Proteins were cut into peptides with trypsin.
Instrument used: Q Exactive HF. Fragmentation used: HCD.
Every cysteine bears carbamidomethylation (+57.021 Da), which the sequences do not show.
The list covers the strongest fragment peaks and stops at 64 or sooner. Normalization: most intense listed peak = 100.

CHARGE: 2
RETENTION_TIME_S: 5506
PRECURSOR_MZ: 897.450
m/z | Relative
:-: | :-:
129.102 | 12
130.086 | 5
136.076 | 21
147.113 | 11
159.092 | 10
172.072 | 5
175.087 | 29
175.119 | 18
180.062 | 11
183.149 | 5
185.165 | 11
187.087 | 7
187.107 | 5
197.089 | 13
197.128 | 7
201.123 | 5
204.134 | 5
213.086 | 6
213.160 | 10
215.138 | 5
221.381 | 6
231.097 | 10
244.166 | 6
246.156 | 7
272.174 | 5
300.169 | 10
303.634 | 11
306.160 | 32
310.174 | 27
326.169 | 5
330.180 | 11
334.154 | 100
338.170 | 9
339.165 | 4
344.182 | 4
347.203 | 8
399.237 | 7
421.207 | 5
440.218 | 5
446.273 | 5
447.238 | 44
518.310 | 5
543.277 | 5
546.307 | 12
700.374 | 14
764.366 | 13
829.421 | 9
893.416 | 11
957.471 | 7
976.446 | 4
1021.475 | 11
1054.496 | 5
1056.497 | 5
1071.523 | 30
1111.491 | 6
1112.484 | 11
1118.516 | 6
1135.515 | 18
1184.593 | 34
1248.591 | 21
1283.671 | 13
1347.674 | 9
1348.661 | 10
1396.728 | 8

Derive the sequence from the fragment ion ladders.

Neutral precursor mass: 1792.885 Da, from m/z 897.450 at charge 2+.

y ladder (C-terminus first), start = water + proton (19.018):
y1 175.119: +156.101 = R
y2 246.156: +71.037 = A
y3 347.203: +101.047 = T
y4 446.273: +99.070 = V
y? 764.366: +318.093 = a gap, not read here
y? 893.416: +129.050 = E
y? 1021.475: +128.059 = Q
y? 1135.515: +114.040 = N
y? 1248.591: +113.076 = L/I
y? 1347.674: +99.083 = V
The whole peptide (MH+) lies 446.22 above the last y ion, matching a gap, not read here

For the b series, read from the N-terminus and start from a proton (1.007):
b2 334.154: +333.147 = a gap that fits F + W (order open)
b3 447.238: +113.084 = L/I
b4 546.307: +99.069 = V

These singly charged ions give only part of the sequence: [gap 333.147]LVLNQE[gap 318.093]VTAR. Any L could be I.

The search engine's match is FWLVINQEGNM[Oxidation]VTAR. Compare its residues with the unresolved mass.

333.147 Da is FW, whose residues add up to 333.148.
318.093 Da is GNM[Oxidation], whose residues add up to 318.100.
Whole peptide: calculated 1792.893 Da, measured 1792.885.

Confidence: 99%
Peaks accounted for: y1 175.12, y2 246.16, y3 347.20, y4 446.27, y7 764.37, y8 893.42, y9 1021.48, y10 1135.52, y11 1248.59, y12 1347.67, b2 334.15, b3 447.24, b4 546.31, y3-NH3 330.18, y7-CH4SO 700.37, y8-CH4SO 829.42, y9-CH4SO 957.47, y10-CH4SO 1071.52, y11-CH4SO 1184.59, y12-CH4SO 1283.67, a2 306.16, a4 518.31, int GN 172.07, int LV-CO 185.17, int VT 201.12, int LV 213.16, int WL-CO 272.17, int WL 300.17, int WLV 399.24, immonium W 159.09